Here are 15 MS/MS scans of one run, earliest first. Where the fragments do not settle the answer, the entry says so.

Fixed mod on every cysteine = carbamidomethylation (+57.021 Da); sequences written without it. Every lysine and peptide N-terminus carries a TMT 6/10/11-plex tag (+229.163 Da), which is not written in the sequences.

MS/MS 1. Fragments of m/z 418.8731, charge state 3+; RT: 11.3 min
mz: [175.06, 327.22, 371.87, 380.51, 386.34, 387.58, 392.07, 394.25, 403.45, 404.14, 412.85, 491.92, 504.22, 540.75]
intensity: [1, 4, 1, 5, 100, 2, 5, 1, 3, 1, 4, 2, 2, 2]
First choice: RT(+79.97)PSEAER, 0.60; RTPS(+79.97)EAER, 0.35
The fragments leave the site open.
Taxon: Mus musculus
Fragment assignments, taking the likeliest candidate:
y(4)	504.22
b(4)-H3PO4++	327.22
b(5)-H3PO4++	392.07
b(7)-H3PO4++	491.92

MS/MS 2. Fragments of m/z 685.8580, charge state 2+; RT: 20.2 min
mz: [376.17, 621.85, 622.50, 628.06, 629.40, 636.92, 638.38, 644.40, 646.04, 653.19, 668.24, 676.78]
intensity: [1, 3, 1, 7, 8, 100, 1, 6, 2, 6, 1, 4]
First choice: EESS(+79.97)PRK, 0.80; EES(+79.97)SPRK, 0.10
The fragments leave the site open.
Fragment assignments, taking the likeliest candidate:
y(3)	629.40
b(4)-H3PO4	644.40
prec-H3PO4++	636.92
prec-H2O++	676.78

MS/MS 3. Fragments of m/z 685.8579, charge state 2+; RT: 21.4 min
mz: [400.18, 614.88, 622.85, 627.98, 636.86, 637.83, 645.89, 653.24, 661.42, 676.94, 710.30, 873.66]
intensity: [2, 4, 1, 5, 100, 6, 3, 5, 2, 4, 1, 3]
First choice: TS(+79.97)PDREK, 0.75; T(+79.97)SPDREK, 0.15
The fragments leave the site open.
Taxon: Mus musculus
Fragment assignments, taking the likeliest candidate:
y(3)	661.42
y(5)	873.66
b(4)	710.30
b(2)-H3PO4	400.18
prec-H3PO4++	636.86
prec-H2O++	676.94

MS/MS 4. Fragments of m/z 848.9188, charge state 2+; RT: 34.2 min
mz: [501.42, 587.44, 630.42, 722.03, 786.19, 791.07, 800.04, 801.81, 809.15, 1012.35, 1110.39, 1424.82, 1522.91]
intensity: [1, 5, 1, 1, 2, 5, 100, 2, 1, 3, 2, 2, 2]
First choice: KPSS(+79.97)EEGGPDR, 0.45; KPS(+79.97)SEEGGPDR, 0.40
The fragments leave the site open.
Fragment assignments, taking the likeliest candidate:
y(10)	1110.39
b(1)	587.44
b(10)	1522.91
y(10)-H3PO4	1012.35
b(10)-H3PO4	1424.82
prec-H3PO4++	800.04

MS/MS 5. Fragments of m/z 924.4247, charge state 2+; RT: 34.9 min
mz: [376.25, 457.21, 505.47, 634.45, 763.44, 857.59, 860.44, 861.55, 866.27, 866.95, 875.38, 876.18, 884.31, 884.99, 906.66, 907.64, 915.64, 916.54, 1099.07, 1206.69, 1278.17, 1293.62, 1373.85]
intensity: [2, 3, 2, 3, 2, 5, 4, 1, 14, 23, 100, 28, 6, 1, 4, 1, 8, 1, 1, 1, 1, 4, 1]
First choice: TGS(+79.97)STNNNEEEK, 0.55; T(+79.97)GSSTNNNEEEK, 0.35; TGSS(+79.97)TNNNEEEK, 0.10
The fragments leave the site open.
Taxon: Mus musculus
Fragment assignments, taking the likeliest candidate:
y(2)	505.47
y(3)	634.45
y(4)	763.44
y(9)	1293.62
b(6)	857.59
y(5)-NH3	860.44
b(3)-H3PO4	457.21
prec-H3PO4++	875.38
prec-H2O++	915.64
y(5)-NH3 13C	861.55

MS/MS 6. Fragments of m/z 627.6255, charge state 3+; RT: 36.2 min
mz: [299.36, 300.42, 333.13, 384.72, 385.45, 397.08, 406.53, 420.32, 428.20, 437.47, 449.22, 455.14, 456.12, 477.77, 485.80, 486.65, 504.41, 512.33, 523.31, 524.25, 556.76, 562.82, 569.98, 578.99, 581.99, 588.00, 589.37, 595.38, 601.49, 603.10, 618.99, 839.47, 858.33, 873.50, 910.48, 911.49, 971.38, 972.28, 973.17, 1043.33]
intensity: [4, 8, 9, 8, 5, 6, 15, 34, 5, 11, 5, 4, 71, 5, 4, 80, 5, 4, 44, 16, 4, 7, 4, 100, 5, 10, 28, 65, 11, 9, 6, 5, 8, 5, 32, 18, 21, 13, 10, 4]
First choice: RGSS(+79.97)AAAPPSS(+79.97)PPPGR, 0.40; RGS(+79.97)SAAAPPSS(+79.97)PPPGR, 0.40
The fragments leave the site open.
Fragment assignments, taking the likeliest candidate:
y(5)	523.31
y(9)	971.38
y(9)++	486.65
b(5)++	384.72
b(6)	839.47
b(6)++	420.32
b(7)	910.48
b(7)++	456.12
y(9)-H3PO4	873.50
b(3)-H2O	512.33
b(4)-H3PO4++	300.42
b(8)-H3PO4++	455.14
y(9)-H3PO4++ or y(8)++	437.47
prec-H3PO4+++	595.38
y(5) 13C	524.25
b(7) 13C	911.49
y(9) 13C	972.28

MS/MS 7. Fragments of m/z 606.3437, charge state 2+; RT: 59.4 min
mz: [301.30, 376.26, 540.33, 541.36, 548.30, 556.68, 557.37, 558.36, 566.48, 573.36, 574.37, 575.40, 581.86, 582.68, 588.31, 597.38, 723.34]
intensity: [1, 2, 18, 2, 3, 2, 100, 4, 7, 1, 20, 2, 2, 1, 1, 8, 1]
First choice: ALGS(+79.97)PTK, 0.90; ALGSPT(+79.97)K, 0.10
The fragments leave the site open.
Modified residues: phosphorylation on S4
Molecular formula: C45[13C]8H93N10[15N]2O17P
Error: +0.0 ppm
Taxon: Mus musculus
Fragment assignments, taking the likeliest candidate:
y(3)	574.37
b(4)-H3PO4	540.33
prec-H3PO4++	557.37
prec-H2O++	597.38
b(4)-H3PO4 13C	541.36
y(3) 13C	575.40

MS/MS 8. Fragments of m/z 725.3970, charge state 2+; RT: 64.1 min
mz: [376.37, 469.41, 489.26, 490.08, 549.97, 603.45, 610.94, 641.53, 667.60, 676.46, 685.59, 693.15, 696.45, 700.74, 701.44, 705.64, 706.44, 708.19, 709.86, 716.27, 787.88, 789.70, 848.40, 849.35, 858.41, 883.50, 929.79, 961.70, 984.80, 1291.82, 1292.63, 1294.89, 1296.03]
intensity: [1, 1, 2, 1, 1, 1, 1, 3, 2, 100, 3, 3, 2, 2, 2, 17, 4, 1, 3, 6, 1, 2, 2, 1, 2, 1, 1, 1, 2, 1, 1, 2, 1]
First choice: no confident match

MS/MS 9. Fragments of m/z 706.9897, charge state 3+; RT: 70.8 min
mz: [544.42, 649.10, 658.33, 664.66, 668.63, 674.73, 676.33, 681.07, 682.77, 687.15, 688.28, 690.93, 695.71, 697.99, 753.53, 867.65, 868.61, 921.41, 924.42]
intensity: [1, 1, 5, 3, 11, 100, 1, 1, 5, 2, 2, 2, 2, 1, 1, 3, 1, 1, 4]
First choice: TGEPDEEEGTFRSS(+79.97)IR, 0.40; TGEPDEEEGTFRS(+79.97)SIR, 0.35; TGEPDEEEGT(+79.97)FRSSIR, 0.10
The fragments leave the site open.
Taxon: Mus musculus
Fragment assignments, taking the likeliest candidate:
y(11)++	695.71
b(14)-H3PO4++	867.65
b(15)-H3PO4++	924.42
prec-H3PO4+++	674.73

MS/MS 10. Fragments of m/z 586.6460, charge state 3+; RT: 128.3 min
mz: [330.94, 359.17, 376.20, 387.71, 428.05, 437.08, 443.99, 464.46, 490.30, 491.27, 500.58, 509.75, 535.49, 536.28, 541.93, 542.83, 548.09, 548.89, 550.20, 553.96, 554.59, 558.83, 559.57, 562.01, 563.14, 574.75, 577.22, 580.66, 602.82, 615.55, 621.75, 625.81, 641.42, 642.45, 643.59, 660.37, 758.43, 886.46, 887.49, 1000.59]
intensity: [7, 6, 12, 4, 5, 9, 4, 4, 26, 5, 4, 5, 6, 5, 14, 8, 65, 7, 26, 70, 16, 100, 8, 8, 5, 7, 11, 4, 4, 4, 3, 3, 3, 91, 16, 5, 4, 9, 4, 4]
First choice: VAEIPFNS(+79.97)TNK, 0.60; VAEIPFNST(+79.97)NK, 0.35
The fragments leave the site open.
Fragment assignments, taking the likeliest candidate:
y(1)	376.20
y(2)	490.30
y(4)	758.43
y(5)++	437.08
y(7)++	558.83
y(8)++	615.55
b(4)	642.45
b(6)	886.46
b(7)	1000.59
y(4)-H3PO4	660.37
y(4)-H3PO4++	330.94
y(5)-H3PO4++	387.71
y(7)-H3PO4++	509.75
b(8)-H3PO4++	535.49
b(9)-H2O++	625.81
y(7)-NH3++ or y(7)-H2O++	550.20
prec-H3PO4+++	553.96
y(2) 13C	491.27
b(4) 13C	643.59
b(6) 13C	887.49

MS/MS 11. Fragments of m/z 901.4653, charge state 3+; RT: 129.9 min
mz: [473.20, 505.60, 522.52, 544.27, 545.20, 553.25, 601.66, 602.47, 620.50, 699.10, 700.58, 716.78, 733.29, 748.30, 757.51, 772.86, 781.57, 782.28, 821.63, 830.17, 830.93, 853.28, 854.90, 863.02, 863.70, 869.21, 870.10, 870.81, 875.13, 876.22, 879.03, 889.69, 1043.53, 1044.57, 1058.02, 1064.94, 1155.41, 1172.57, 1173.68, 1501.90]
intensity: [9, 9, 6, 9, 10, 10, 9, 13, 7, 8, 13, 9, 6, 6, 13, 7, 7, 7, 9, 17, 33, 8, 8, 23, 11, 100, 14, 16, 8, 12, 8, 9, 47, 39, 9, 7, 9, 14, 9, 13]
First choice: SSS(+79.97)APNVHINTIEPVNIDEK, 0.40; SS(+79.97)SAPNVHINTIEPVNIDEK, 0.30; S(+79.97)SSAPNVHINTIEPVNIDEK, 0.25
The fragments leave the site open.
Taxon: Mus musculus
Fragment assignments, taking the likeliest candidate:
y(3)	620.50
y(4)	733.29
y(7)	1043.53
y(7)++	522.52
y(8)	1172.57
y(13)++	876.22
b(6)	853.28
b(8)++	545.20
b(9)++	601.66
b(14)++	879.03
b(3)-H3PO4	473.20
b(4)-H3PO4	544.27
b(12)-H3PO4++	716.78
b(13)-H3PO4++	781.57
b(13)-H2O++	821.63
b(3)-H2O or b(9)-H3PO4++	553.25
b(14)-H3PO4++ or b(13)++	830.17
prec-H3PO4+++	869.21
y(7) 13C	1044.57
y(8) 13C	1173.68

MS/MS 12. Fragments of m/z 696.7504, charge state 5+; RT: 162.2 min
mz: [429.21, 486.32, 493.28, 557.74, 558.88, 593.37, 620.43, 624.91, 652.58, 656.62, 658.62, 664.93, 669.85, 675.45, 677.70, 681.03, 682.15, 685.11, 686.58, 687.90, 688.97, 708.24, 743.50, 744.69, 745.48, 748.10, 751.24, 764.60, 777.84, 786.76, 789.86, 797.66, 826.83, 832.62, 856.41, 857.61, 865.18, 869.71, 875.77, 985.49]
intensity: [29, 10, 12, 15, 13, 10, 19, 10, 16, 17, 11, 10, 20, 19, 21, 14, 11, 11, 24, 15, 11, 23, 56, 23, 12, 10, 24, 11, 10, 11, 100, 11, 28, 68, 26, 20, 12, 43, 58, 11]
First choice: LTLEGLEEDEDDDDDKVS(+79.97)PTVLHK, 0.60; LTLEGLEEDEDDDDDKVSPT(+79.97)VLHK, 0.10
The fragments leave the site open.
Fragment assignments, taking the likeliest candidate:
y(16)+++	789.86
y(17)+++	832.62
y(18)+++	875.77
b(4)	686.58
b(5)	743.50
b(5) 13C	744.69

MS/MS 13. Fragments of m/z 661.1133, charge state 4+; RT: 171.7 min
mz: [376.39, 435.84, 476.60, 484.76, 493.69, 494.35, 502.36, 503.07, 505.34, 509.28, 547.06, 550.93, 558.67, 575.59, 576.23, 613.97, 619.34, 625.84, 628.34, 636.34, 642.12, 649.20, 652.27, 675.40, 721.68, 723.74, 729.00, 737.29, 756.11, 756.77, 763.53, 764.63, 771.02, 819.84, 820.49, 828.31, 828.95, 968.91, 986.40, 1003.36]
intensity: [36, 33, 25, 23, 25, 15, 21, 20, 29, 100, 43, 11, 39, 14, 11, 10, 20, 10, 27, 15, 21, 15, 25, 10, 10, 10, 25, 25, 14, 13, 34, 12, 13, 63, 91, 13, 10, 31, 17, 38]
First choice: SLS(+79.97)ELESLKLPAESNEK, 0.55; S(+79.97)LSELESLKLPAESNEK, 0.40; SLSELES(+79.97)LKLPAESNEK, 0.05
The fragments leave the site open.
Taxon: Mus musculus
Fragment assignments, taking the likeliest candidate:
y(1)	376.39
y(2)	505.34
y(3)	619.34
y(7)	1003.36
y(7)++	502.36
b(9)++	763.53
b(13)++	968.91
b(4)-H3PO4	628.34
b(10)-H3PO4++	771.02
y(8)++ or y(11)+++	558.67
b(10)++ or b(11)-H3PO4++	819.84

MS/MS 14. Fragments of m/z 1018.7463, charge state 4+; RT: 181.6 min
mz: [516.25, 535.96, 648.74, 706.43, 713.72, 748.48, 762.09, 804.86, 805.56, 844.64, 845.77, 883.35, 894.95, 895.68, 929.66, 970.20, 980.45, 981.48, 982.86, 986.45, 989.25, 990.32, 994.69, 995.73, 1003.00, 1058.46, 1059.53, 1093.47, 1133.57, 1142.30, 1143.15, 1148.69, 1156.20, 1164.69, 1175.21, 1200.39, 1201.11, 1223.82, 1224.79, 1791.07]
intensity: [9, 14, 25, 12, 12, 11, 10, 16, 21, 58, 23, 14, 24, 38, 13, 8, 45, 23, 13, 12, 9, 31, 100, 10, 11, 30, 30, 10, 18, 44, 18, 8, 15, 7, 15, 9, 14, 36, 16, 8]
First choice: SGSEYNLPAFMS(+79.97)LYSPTETPSGSSTTPSSGRPLK, 0.35; SGSEYNLPAFMSLYS(+79.97)PTETPSGSSTTPSSGRPLK, 0.20
The fragments leave the site open.
Fragment assignments, taking the likeliest candidate:
y(8)++	535.96
y(15)++	844.64
y(16)++	894.95
y(19)++	1058.46
y(19)+++	706.43
b(7)	980.45
b(9)	1148.69
b(18)++	1142.30
b(8)-H2O	1059.53
b(12)-H3PO4++	748.48
b(18)-H2O++	1133.57
prec-H3PO4++++	994.69
b(7) 13C	981.48

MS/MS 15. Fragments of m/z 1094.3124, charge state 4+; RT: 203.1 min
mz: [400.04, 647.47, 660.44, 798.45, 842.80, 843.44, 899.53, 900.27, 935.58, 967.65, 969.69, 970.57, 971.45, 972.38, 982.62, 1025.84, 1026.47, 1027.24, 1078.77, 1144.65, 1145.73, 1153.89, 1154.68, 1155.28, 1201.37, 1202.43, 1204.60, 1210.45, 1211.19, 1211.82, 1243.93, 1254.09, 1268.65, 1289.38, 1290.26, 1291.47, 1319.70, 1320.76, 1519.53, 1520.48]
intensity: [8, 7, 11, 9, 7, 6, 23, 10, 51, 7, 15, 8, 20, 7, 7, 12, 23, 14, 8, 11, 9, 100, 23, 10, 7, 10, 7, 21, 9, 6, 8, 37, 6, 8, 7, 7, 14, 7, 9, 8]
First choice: QCEPVQPVTTWEIASLPSTAVTSETLPGSLS(+79.97)PPVEK, 0.80; QCEPVQPVTTWEIASLPSTAVTSETLPGS(+79.97)LSPPVEK, 0.05
The fragments leave the site open.
Taxon: Mus musculus
Fragment assignments, taking the likeliest candidate:
y(5)	798.45
y(5)++	400.04
y(7)	1078.77
y(10)	1319.70
y(10)++	660.44
y(20)++	1153.89
y(21)++	1210.45
y(22)++	1254.09
y(23)++	1289.38
b(3)	647.47
b(5)	843.44
b(6)	971.45
b(9)	1268.65
b(13)++	899.53
y(20)-H2O++	1144.65
b(26)-H2O++	1519.53
b(6) 13C	972.38
y(10) 13C	1320.76

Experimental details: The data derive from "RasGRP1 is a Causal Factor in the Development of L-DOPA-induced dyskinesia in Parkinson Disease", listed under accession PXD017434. Derived from Mus musculus. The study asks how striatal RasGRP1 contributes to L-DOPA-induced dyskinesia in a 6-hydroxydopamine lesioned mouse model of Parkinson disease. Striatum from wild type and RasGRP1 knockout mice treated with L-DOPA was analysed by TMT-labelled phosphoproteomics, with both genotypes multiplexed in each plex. The digesting enzyme was trypsin. Acquisition: CID on Orbitrap Fusion. Low-resolution MS/MS; allow 0.5 m/z on fragment masses.